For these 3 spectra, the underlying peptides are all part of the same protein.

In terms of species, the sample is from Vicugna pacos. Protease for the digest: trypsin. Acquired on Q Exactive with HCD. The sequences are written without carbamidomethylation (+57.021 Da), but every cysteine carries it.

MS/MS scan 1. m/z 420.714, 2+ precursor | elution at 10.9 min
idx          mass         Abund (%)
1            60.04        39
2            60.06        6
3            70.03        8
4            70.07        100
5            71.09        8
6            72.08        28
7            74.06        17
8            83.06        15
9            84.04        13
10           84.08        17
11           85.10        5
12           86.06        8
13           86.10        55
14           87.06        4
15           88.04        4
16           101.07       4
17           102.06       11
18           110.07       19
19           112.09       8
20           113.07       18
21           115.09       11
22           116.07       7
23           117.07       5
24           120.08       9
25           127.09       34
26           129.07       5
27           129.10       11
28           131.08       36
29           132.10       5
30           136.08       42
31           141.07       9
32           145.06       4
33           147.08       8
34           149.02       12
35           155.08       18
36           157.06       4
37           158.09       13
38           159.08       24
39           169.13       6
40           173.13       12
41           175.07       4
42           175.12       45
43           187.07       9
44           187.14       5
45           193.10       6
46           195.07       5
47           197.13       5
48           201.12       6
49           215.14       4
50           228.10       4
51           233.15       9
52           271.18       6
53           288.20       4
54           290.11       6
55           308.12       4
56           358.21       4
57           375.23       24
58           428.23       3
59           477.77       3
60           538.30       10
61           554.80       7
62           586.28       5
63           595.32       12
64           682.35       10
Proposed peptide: ASSGYSLR
How sure: 0.99
Fragment ions: {"86.10": "L/I immonium", "175.12": "y1", "136.08": "Y immonium", "60.04": "S immonium", "131.08": "a2", "375.23": "y3", "159.08": "b2", "158.09": "y1-NH3", "595.32": "y5", "538.30": "y4", "682.35": "y6", "141.07": "b2-H2O", "112.09": "R-NH3 immonium", "290.11": "internal SGY-H2O", "271.18": "y2-NH3", "288.20": "y2", "358.21": "y3-NH3", "228.10": "b3-H2O", "308.12": "internal SGY"}

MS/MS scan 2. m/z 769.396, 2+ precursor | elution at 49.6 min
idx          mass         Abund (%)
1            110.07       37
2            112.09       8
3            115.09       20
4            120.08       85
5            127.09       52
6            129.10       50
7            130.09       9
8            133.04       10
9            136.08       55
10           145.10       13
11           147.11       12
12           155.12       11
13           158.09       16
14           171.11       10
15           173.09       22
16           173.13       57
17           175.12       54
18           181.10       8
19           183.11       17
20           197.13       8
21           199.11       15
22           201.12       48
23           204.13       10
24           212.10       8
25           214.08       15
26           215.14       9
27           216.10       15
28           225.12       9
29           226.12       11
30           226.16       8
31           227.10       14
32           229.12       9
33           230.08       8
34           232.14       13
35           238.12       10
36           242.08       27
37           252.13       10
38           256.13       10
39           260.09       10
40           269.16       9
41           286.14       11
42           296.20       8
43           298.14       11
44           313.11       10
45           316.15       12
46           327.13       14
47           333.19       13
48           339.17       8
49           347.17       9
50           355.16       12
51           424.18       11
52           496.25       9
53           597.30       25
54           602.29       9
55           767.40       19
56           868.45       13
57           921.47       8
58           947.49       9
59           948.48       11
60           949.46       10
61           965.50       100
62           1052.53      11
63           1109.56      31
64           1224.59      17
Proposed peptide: LSLDGSPTGITYGTR
How sure: 0.99
Fragment ions: {"965.50": "y9", "173.13": "a2", "136.08": "Y immonium", "175.12": "y1", "201.12": "b2", "1109.56": "y11", "242.08": "internal DGS-H2O", "597.30": "y5", "767.40": "y7", "1224.59": "y12", "183.11": "b2-H2O", "158.09": "y1-NH3", "199.11": "internal PT", "868.45": "y8", "333.19": "y3", "1052.53": "y10", "948.48": "y9-NH3", "286.14": "internal LDG", "260.09": "internal DGS", "171.11": "internal GI", "256.13": "internal PTG", "238.12": "internal PTG-H2O", "947.49": "y9-H2O", "215.14": "internal IT", "229.12": "internal LD", "496.25": "y4", "181.10": "internal PT-H2O", "296.20": "b3-H2O", "112.09": "R-NH3 immonium", "197.13": "internal IT-H2O"}

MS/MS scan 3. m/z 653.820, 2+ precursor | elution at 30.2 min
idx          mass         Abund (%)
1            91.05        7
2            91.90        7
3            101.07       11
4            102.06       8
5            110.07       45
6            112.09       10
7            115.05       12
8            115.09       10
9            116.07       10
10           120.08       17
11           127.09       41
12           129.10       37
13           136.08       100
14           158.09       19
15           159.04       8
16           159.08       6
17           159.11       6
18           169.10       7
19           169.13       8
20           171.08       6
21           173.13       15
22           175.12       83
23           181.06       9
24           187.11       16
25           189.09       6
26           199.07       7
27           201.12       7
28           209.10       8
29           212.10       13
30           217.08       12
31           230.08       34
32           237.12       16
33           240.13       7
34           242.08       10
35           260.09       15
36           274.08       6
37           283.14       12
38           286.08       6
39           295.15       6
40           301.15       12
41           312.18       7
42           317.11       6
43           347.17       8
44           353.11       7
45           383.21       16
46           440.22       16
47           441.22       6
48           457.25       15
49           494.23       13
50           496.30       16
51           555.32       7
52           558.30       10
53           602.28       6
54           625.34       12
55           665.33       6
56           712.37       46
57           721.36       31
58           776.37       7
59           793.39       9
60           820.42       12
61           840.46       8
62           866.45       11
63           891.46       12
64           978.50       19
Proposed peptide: GGDVSAVYTPNAR
How sure: 0.99
Fragment ions: {"136.08": "Y immonium", "175.12": "y1", "230.08": "b3", "721.36": "y6", "158.09": "y1-NH3", "978.50": "y9", "440.22": "y4-NH3", "457.25": "y4", "891.46": "y8", "115.05": "b2", "820.42": "y7", "283.14": "internal PNA", "112.09": "R-NH3 immonium", "558.30": "y5"}

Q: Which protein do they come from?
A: Plasma kallikrein isoform X1 (KLKB1, A0A6I9HWK5).

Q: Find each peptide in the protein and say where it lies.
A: GGDVSAVYTPNAR (33-45), LSLDGSPTGITYGTR (351-365), ASSGYSLR (366-373).

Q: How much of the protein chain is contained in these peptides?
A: Coverage: 36 of 635 residues, 6%.